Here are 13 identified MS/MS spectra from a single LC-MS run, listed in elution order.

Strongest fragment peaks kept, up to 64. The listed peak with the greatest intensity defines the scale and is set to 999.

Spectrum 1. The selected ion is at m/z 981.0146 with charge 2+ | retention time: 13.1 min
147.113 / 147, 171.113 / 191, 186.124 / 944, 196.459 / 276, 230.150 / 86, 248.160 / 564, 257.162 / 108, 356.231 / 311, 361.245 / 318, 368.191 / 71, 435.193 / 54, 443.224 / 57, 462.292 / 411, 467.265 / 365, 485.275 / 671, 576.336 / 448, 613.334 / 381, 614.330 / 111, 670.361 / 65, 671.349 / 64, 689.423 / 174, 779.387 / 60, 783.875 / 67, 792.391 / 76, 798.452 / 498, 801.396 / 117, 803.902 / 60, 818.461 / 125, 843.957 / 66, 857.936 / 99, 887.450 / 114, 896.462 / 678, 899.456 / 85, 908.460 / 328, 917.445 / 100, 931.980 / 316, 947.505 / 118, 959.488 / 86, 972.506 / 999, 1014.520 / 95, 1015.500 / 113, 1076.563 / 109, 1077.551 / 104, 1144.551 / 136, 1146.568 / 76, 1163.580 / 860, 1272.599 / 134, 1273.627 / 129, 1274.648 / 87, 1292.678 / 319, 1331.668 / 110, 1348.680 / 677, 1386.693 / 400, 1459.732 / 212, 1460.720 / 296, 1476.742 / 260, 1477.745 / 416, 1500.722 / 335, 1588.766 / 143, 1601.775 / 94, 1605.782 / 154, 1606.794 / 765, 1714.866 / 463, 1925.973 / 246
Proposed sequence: VAGKEQGKSEEELNTLTK
ID confidence: near certain, 99%
Intensity explained: 64%
Bond coverage: 15 of 17
Order taken from the database: V1-A2, G3-K4
What each peak is: 147.113 = y1, 171.113 = b2, 186.124 = int(GK), 230.150 = y2-H2O, 248.160 = y2, 257.162 = int(AGK), 356.231 = b4, 361.245 = y3, 443.224 = int(GKEQ), 462.292 = y4, 467.265 = b5-H2O, 485.275 = b5, 576.336 = y5, 613.334 = b6, 670.361 = b7, 689.423 = y6, 792.391 = b15-NH3++, 798.452 = b8, 818.461 = y7, 887.450 = y16-NH3++, 899.456 = b17-NH3++, 947.505 = y8, 972.506 = precursor-NH3++, 1014.520 = b10, 1076.563 = y9, 1146.568 = y10-NH3, 1163.580 = y10, 1272.599 = b12, 1274.648 = y11-NH3, 1331.668 = y12-NH3, 1348.680 = y12, 1459.732 = y13-NH3, 1476.742 = y13, 1477.745 = y13 13C, 1588.766 = y14-NH3, 1605.782 = y14

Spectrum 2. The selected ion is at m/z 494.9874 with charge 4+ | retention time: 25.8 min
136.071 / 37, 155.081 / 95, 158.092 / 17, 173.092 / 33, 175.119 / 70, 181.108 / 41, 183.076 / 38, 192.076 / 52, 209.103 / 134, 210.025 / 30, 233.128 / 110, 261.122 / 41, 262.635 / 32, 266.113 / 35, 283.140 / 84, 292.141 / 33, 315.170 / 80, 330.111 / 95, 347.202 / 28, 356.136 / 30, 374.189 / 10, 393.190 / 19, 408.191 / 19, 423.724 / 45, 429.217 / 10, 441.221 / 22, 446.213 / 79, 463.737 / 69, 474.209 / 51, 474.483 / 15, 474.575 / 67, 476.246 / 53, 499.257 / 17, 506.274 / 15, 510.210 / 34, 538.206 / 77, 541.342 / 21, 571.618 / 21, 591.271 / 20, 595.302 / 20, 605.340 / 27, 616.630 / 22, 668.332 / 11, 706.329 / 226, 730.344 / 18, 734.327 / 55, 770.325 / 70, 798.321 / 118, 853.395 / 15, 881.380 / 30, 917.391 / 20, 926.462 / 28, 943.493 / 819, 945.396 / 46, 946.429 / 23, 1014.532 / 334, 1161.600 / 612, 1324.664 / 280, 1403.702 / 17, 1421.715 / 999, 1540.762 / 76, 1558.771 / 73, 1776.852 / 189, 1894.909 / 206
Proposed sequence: EAM[+15.9949]AHPYFAPVRDEATR
ID confidence: near certain, 99%
Intensity explained: 77%
Bond coverage: 14 of 16
Order taken from the database: M3-A4, A15-T16
What each peak is: 158.092 = y1-NH3, 173.092 = a2, 175.119 = y1, 181.108 = int(AH-CO), 183.076 = b2-H2O, 209.103 = int(AH), 233.128 = int(PY-CO), 261.122 = int(PY), 315.170 = y8+++, 330.111 = b3-H2O, 347.202 = y3, 356.136 = int(M[+15.9949]AH), 374.189 = y6++, 408.191 = int(PYF), 423.724 = y7++, 463.737 = y8-NH3++, 474.575 = y12+++, 476.246 = y4, 499.257 = y9-NH3++, 538.206 = b5-H2O, 591.271 = y5, 616.630 = y16+++, 668.332 = int(PVRDEA), 730.344 = y6-NH3, 798.321 = b7-H2O, 926.462 = y8-NH3, 943.493 = y8, 945.396 = b8-H2O, 1014.532 = y9, 1161.600 = y10, 1324.664 = y11, 1403.702 = y12-H2O, 1421.715 = y12, 1540.762 = y13-H2O, 1558.771 = y13, 1776.852 = y15

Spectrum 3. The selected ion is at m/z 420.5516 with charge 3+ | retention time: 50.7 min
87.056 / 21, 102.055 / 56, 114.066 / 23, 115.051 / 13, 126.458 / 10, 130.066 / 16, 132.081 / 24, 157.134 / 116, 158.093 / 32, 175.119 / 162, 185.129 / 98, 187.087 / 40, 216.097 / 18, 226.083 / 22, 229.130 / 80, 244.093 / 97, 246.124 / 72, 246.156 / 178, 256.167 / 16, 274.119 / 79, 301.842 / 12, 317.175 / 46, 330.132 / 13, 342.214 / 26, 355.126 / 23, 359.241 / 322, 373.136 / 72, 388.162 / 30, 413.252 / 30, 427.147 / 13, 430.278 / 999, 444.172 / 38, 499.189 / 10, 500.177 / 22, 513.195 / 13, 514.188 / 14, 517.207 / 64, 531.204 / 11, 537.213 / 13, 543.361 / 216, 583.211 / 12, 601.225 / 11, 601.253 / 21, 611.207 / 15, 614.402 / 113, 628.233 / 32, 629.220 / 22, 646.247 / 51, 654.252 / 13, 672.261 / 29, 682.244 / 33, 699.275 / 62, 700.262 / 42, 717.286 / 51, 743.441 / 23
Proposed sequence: SWNEEAIALAR
ID confidence: near certain, 99%
Intensity explained: 89%
Bond coverage: 9 of 10
Order taken from the database: S1-W2
What each peak is: 87.056 = imm N, 102.055 = imm E, 157.134 = int(AI-CO), 158.093 = y1-NH3, 175.119 = y1, 185.129 = int(AI), 216.097 = int(NE-CO), 226.083 = int(NE-H2O), 229.130 = y2-NH3, 244.093 = int(NE), 246.124 = a2, 246.156 = y2, 256.167 = int(AIA), 274.119 = b2, 330.132 = int(EEA), 342.214 = y3-NH3, 355.126 = int(NEE-H2O), 359.241 = y3, 373.136 = int(NEE), 388.162 = b3, 413.252 = y4-NH3, 430.278 = y4, 444.172 = int(NEEA), 500.177 = b4-NH3, 517.207 = b4, 543.361 = y5, 614.402 = y6, 628.233 = b5-H2O, 629.220 = b5-NH3, 646.247 = b5, 699.275 = b6-H2O, 700.262 = b6-NH3, 717.286 = b6, 743.441 = y7

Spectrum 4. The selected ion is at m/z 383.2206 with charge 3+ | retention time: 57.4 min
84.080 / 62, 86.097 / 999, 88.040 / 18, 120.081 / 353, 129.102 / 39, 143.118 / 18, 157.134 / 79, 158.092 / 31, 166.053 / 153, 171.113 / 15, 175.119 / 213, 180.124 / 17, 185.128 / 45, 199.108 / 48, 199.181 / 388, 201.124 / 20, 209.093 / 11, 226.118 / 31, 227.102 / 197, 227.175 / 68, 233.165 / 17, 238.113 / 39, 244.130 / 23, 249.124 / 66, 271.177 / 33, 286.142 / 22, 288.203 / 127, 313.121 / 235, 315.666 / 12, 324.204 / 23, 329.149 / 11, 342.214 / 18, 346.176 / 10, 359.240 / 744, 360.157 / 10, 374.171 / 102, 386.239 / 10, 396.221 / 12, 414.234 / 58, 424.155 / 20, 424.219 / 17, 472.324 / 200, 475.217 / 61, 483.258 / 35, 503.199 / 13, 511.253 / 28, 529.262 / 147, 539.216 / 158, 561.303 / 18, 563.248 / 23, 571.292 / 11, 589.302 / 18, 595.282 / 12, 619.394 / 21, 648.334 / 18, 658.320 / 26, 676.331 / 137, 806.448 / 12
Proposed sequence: DKGLDFLAIR
ID confidence: near certain, 99%
Intensity explained: 70%
Bond coverage: 7 of 9
Order taken from the database: D1-K2, G3-L4
What each peak is: 84.080 = imm K-NH3, 86.097 = imm L/I, 88.040 = a1, 120.081 = imm F, 143.118 = int(GL-CO), 157.134 = int(LA-CO), 158.092 = y1-NH3, 171.113 = int(GL), 175.119 = y1, 180.124 = y3++, 185.128 = int(LA), 199.108 = b4-NH3++, 226.118 = b2-H2O, 227.102 = b2-NH3, 244.130 = b2, 271.177 = y2-NH3, 286.142 = int(GLD), 288.203 = y2, 342.214 = y3-NH3, 359.240 = y3, 386.239 = a4, 396.221 = b4-H2O, 414.234 = b4, 472.324 = y4, 511.253 = b5-H2O, 529.262 = b5, 619.394 = y5, 648.334 = a6, 658.320 = b6-H2O, 676.331 = b6

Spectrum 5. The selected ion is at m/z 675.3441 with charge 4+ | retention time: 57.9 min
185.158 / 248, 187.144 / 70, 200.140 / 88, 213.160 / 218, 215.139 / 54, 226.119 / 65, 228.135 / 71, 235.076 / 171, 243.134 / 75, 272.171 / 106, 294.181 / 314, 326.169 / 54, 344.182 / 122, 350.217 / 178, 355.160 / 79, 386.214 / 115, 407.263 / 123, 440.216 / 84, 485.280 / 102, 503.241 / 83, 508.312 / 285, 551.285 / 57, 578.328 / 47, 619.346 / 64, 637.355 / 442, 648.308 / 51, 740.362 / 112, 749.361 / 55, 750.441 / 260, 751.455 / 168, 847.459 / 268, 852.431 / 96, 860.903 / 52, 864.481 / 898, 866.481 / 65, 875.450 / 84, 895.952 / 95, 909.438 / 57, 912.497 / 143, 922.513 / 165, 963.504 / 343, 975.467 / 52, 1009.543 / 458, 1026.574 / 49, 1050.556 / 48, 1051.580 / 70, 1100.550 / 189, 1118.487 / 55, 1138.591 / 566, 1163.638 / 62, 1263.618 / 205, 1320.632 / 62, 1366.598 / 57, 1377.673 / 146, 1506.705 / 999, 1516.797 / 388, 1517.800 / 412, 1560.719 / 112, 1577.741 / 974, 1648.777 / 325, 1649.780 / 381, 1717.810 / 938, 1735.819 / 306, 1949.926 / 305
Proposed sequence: VLHIDRNDHYGGEAASVNLETLFK
ID confidence: near certain, 99%
Intensity explained: 65%
Bond coverage: 18 of 23
Order taken from the database: V1-L2, I4-D5, R6-D8, F23-K24
What each peak is: 187.144 = int(TL-CO), 200.140 = int(NL-CO), 213.160 = b2, 215.139 = int(TL), 228.135 = int(NL), 243.134 = int(LE), 294.181 = y2, 326.169 = int(LET-H2O), 344.182 = int(LET), 350.217 = b3, 407.263 = y3, 508.312 = y4, 578.328 = b5, 619.346 = y5-H2O, 637.355 = y5, 750.441 = y6, 847.459 = y7-NH3, 864.481 = y7, 909.438 = b17-NH3++, 963.504 = b8, 1100.550 = b9, 1263.618 = b10, 1320.632 = b11, 1377.673 = b12, 1506.705 = b13, 1560.719 = b14-NH3, 1577.741 = b14, 1648.777 = b15, 1649.780 = b15 13C, 1717.810 = b16-H2O, 1735.819 = b16

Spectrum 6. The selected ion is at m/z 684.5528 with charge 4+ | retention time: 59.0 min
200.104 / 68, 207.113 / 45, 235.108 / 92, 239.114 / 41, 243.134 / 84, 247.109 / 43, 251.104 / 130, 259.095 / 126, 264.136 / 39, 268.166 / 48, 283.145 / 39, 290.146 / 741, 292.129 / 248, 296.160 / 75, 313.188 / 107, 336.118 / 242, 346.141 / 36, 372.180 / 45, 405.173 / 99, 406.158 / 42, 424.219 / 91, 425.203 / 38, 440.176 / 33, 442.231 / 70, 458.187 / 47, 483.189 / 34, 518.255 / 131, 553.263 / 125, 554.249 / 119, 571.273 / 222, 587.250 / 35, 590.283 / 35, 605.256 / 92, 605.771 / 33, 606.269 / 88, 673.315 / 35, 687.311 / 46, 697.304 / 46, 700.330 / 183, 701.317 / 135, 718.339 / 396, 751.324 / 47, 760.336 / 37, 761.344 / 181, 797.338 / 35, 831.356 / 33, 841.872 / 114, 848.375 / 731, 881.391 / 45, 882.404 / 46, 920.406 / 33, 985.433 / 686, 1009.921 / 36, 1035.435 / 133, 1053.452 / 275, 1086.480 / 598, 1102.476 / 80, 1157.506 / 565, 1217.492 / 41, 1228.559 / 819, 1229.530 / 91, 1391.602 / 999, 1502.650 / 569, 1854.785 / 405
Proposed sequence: QAIEEFYGDYQYAATHSNELDDR
ID confidence: near certain, 99%
Intensity explained: 91%
Bond coverage: 18 of 22
Order taken from the database: Q1-A2, G8-D9, N18-E19, D22-R23
What each peak is: 200.104 = b2, 207.113 = int(YA-CO), 235.108 = int(YA), 239.114 = int(TH), 243.134 = int(IE), 259.095 = int(EE), 264.136 = int(YQ-CO), 290.146 = y2, 292.129 = int(YQ), 296.160 = b3-NH3, 313.188 = b3, 336.118 = int(YGD), 405.173 = y3, 406.158 = int(EEF), 424.219 = b4-H2O, 425.203 = b4-NH3, 442.231 = b4, 483.189 = int(FYGD), 518.255 = y4, 553.263 = b5-H2O, 554.249 = b5-NH3, 571.273 = b5, 605.771 = y11-H2O++, 606.269 = y11-NH3++, 687.311 = y12-H2O++, 700.330 = b6-H2O, 701.317 = b6-NH3, 718.339 = b6, 751.324 = y13-H2O++, 760.336 = y13++, 761.344 = y6, 831.356 = y7-NH3, 841.872 = y14++, 848.375 = y7, 881.391 = b7, 920.406 = b8-H2O, 985.433 = y8, 1035.435 = b9-H2O, 1053.452 = b9, 1086.480 = y9, 1157.506 = y10, 1228.559 = y11, 1391.602 = y12, 1502.650 = y13-NH3, 1854.785 = y16

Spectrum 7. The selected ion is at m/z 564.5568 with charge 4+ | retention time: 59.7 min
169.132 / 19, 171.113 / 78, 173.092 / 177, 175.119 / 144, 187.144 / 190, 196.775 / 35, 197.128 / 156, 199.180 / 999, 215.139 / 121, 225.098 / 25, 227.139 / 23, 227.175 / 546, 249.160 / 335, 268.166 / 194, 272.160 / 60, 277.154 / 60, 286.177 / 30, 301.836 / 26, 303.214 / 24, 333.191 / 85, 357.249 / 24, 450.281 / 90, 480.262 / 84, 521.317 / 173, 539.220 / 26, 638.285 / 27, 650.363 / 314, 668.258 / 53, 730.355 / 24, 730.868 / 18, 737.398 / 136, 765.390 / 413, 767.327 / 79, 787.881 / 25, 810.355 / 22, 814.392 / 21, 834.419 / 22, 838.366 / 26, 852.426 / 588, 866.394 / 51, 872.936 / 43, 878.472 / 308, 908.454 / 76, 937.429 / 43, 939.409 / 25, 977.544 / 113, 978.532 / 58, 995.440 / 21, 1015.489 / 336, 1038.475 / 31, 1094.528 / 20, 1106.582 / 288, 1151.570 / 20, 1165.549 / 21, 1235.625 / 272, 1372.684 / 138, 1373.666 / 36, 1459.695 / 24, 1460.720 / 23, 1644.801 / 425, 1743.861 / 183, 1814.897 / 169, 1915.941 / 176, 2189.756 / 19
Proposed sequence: LLLTAVANSHEEVIDEAFKR
ID confidence: near certain, 99%
Intensity explained: 72%
Bond coverage: 17 of 19
Order taken from the database: A7-N8
What each peak is: 171.113 = int(AV), 173.092 = int(TA), 175.119 = y1, 187.144 = int(LT-CO), 197.128 = int(LT-H2O), 199.180 = a2, 215.139 = int(LT), 225.098 = int(SH), 227.175 = b2, 268.166 = int(LTA-H2O), 272.160 = int(TAV), 286.177 = int(LTA), 303.214 = y2, 450.281 = y3, 480.262 = y8-H2O++, 521.317 = y4, 650.363 = y5, 730.355 = y12++, 737.398 = b14-NH3++, 765.390 = y6, 814.392 = y14-NH3++, 878.472 = y7, 977.544 = y8, 1106.582 = y9, 1235.625 = y10, 1372.684 = y11, 1644.801 = y14, 1743.861 = y15, 1814.897 = y16, 1915.941 = y17

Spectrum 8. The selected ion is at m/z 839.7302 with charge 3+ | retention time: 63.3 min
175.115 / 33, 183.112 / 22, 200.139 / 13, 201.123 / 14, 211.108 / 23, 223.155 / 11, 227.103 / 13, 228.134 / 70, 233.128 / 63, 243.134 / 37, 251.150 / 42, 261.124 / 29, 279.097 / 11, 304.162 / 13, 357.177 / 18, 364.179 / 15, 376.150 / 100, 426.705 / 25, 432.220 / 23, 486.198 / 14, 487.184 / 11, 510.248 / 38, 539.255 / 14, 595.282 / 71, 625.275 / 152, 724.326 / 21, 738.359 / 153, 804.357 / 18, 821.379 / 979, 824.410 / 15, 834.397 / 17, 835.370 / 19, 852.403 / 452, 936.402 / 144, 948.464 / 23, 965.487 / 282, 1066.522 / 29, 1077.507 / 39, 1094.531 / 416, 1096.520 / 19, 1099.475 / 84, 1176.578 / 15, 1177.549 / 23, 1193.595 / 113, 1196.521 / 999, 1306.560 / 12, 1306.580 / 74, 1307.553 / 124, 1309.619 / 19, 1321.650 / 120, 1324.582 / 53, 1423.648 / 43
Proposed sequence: HLMQDLNLEVQPYDPEYQER
ID confidence: near certain, 99%
Intensity explained: 96%
Bond coverage: 16 of 19
Order taken from the database: H1-L2, M3-Q4, E19-R20
What each peak is: 200.139 = int(LN-CO), 223.155 = a2, 227.103 = int(PE), 228.134 = int(LN), 233.128 = int(PY-CO), 243.134 = int(LE), 251.150 = b2, 261.124 = int(PY), 279.097 = int(YD), 304.162 = y2, 357.177 = int(QDL), 364.179 = b3-H2O, 376.150 = int(PYD), 426.705 = b7++, 432.220 = y3, 510.248 = b4, 539.255 = b9-NH3++, 595.282 = y4, 625.275 = b5, 724.326 = y5, 738.359 = b6, 804.357 = y6-NH3, 821.379 = y6, 824.410 = a7, 834.397 = b7-H2O, 835.370 = b7-NH3, 852.403 = b7, 936.402 = y7, 948.464 = b8-NH3, 965.487 = b8, 1077.507 = b9-NH3, 1094.531 = b9, 1099.475 = y8, 1176.578 = b10-NH3, 1193.595 = b10, 1196.521 = y9, 1306.580 = y10-H2O, 1307.553 = y10-NH3, 1321.650 = b11, 1324.582 = y10, 1423.648 = y11

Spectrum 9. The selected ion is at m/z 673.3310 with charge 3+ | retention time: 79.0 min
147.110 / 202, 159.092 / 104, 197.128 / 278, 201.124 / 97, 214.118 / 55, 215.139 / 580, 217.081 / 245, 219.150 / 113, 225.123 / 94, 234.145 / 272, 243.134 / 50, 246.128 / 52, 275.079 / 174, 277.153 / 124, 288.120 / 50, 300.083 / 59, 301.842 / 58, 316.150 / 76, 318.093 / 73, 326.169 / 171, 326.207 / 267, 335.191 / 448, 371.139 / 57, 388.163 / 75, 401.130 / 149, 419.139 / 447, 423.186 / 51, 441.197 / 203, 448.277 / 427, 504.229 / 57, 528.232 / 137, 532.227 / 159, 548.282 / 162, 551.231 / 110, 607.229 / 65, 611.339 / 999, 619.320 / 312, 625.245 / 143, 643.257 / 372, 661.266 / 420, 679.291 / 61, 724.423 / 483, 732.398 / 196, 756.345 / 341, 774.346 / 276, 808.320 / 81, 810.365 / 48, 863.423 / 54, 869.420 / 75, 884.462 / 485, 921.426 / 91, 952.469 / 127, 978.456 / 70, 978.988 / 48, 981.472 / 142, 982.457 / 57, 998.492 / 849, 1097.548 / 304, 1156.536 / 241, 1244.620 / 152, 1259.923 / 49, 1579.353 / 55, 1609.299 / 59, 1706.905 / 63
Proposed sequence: EITDSDIFVNC[+57.0215]IYLTSK
ID confidence: near certain, 99%
Intensity explained: 73%
Bond coverage: 12 of 16
Order taken from the database: E1-I2, T3-D6
What each peak is: 147.110 = y1, 159.092 = y3-H2O++, 214.118 = int(VN), 215.139 = a2, 217.081 = int(TD), 225.123 = b2-H2O, 234.145 = y2, 243.134 = b2, 275.079 = int(NC[+57.0215]), 277.153 = int(IY), 300.083 = int(DSD-H2O), 316.150 = int(SDI), 318.093 = int(DSD), 326.169 = b3-H2O, 335.191 = y3, 388.163 = int(NC[+57.0215]I), 419.139 = int(TDSD), 441.197 = b4-H2O, 448.277 = y4, 528.232 = b5-H2O, 551.231 = int(NC[+57.0215]IY), 611.339 = y5, 643.257 = b6-H2O, 661.266 = b6, 724.423 = y6, 756.345 = b7-H2O, 774.346 = b7, 884.462 = y7, 921.426 = b8, 981.472 = y8-NH3, 998.492 = y8, 1097.548 = y9, 1244.620 = y10
Probably mixed in: IPEEATDLTADMIASGAWK [z=3] - 548.282 = y5, 619.320 = y6, 732.398 = y7, 869.420 = b8, 1156.536 = b11

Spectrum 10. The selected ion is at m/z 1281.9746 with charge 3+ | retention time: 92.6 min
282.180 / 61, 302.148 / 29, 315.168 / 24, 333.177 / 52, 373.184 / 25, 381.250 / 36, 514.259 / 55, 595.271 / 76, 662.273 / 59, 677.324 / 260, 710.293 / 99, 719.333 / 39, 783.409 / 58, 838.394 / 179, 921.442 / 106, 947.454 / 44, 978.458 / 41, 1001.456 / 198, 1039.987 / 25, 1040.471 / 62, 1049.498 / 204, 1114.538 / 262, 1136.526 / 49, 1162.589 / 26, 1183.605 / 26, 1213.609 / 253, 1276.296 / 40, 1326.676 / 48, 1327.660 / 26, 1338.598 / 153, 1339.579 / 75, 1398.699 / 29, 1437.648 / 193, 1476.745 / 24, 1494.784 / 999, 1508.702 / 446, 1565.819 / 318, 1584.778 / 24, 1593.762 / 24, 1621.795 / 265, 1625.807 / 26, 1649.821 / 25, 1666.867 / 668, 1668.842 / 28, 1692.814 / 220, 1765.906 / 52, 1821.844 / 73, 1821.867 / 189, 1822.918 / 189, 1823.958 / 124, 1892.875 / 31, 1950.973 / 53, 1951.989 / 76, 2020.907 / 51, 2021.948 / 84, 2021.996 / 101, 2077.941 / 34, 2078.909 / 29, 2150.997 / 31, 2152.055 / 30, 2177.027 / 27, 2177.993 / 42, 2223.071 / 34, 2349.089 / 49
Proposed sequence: LRDEYPFGASSDVALAEAEGVTAPAIVLYKDFDEGK
ID confidence: near certain, 99%
Intensity explained: 83%
Bond coverage: 26 of 35
Order taken from the database: L1-E4, P6-F7, S11-D12, P24-A25, F32-D33, E34-K36
What each peak is: 282.180 = int(PAI), 302.148 = int(PFG), 315.168 = y3-H2O, 333.177 = y3, 373.184 = int(PFGA), 381.250 = int(PAIV), 514.259 = b4, 595.271 = y5, 677.324 = b5, 710.293 = y6, 719.333 = b13++, 783.409 = y14++, 838.394 = y7, 921.442 = b7, 978.458 = b8, 1001.456 = y8, 1039.987 = b20++, 1049.498 = b9, 1114.538 = y9, 1136.526 = b10, 1213.609 = y10, 1276.296 = precursor-NH3+++, 1326.676 = y11, 1338.598 = b12, 1437.648 = b13, 1476.745 = y13-H2O, 1494.784 = y13, 1508.702 = b14, 1565.819 = y14, 1621.795 = b15, 1649.821 = y15-NH3, 1666.867 = y15, 1692.814 = b16, 1765.906 = y16, 1821.867 = b17, 1892.875 = b18, 1951.989 = y18, 2021.948 = b19, 2152.055 = y20, 2177.993 = b21

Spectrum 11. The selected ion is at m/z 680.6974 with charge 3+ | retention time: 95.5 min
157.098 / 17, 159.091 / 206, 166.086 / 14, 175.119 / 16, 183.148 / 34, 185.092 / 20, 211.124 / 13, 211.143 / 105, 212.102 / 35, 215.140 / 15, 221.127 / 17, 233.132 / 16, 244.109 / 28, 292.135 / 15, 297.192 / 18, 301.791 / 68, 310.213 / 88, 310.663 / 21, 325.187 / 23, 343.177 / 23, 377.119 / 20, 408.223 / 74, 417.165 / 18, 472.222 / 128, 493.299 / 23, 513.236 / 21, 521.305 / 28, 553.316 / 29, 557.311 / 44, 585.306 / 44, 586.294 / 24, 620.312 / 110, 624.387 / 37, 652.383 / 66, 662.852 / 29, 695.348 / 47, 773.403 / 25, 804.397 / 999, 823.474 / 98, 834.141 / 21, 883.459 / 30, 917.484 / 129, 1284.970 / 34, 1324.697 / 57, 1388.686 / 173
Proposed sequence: VGWPLVPGGLM[+15.9949]LPSPNAYR
ID confidence: very likely, 90%
Intensity explained: 78%
Bond coverage: 8 of 18
Order taken from the database: V1-G2, P4-L5, P7-M11, P13-S14, P15-Y18
What each peak is: 157.098 = b2, 159.091 = imm W, 175.119 = y1, 183.148 = int(PL-CO), 185.092 = int(PS), 211.143 = int(PL), 212.102 = int(PN), 244.109 = int(GW), 310.213 = int(PLV), 310.663 = y5++, 325.187 = int(PGGL), 343.177 = b3, 472.222 = int(PGGLM[+15.9949]), 521.305 = int(PLVPGG), 553.316 = b5, 585.306 = int(PGGLM[+15.9949]L), 620.312 = y5, 624.387 = a6, 652.383 = b6, 804.397 = y7, 917.484 = y8, 1324.697 = y13-CH4SO, 1388.686 = y13

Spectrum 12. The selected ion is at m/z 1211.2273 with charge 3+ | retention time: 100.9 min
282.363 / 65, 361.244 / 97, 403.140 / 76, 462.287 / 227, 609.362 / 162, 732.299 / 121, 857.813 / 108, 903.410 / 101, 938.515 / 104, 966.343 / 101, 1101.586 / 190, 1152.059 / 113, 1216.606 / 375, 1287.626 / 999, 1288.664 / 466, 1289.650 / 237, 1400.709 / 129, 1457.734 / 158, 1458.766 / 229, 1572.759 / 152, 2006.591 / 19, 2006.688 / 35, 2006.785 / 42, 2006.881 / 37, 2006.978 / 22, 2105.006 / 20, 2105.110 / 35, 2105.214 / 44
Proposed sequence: AAC[+57.0215]VDSQSYAGYIASGEEVTDGIADYSEIFTITK
ID confidence: very likely, 90%
Intensity explained: 61%
Bond coverage: 11 of 33
Order taken from the database: A1-Q7, S8-T20, S27-I29, I32-K34
What each peak is: 361.244 = y3, 462.287 = y4, 609.362 = y5, 732.299 = b7, 938.515 = y8, 1101.586 = y9, 1216.606 = y10, 1287.626 = y11, 1400.709 = y12, 1457.734 = y13, 1572.759 = y14

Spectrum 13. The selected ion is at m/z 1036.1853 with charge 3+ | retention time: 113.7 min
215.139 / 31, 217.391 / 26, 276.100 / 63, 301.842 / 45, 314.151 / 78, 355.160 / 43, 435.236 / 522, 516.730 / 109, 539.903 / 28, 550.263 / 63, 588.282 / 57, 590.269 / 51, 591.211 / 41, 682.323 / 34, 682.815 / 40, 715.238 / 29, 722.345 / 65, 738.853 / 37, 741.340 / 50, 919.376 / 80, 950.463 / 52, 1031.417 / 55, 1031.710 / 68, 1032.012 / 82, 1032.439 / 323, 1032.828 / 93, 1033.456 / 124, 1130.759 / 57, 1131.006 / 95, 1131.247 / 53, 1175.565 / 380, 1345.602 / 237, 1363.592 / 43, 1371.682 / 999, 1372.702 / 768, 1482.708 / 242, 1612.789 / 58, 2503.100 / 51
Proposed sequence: M[+15.9949]QADELTNIFTTLLQPVPEQVTADPYR
ID confidence: very likely, 90%
Intensity explained: 50%
Bond coverage: 8 of 26
Order taken from the database: M1-Q2, A3-E5, L6-N8, I9-Q15, P16-V17, P18-V21, T22-A23, P25-R27
What each peak is: 215.139 = int(LT), 276.100 = b2, 355.160 = int(PEQ), 435.236 = y3, 550.263 = y4, 588.282 = y10++, 591.211 = b5, 722.345 = y6, 741.340 = b7-CH4SO, 919.376 = b8, 1175.565 = y10, 1371.682 = y12, 1482.708 = y13-NH3

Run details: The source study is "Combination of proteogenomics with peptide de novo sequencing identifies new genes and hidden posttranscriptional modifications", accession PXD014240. Origin (species): Sordaria macrospora. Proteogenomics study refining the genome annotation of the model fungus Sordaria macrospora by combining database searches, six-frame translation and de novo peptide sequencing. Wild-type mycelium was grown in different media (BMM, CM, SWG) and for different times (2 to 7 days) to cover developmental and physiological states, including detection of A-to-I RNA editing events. Conditions of this sample: strain: R19027 (wild type); genotype: wild type; genome: PRJNA391581; material: mycelium; time: 7 days; medium: BMM liquid medium; method: trypsin digestion, pH 8. Proteins were digested with trypsin.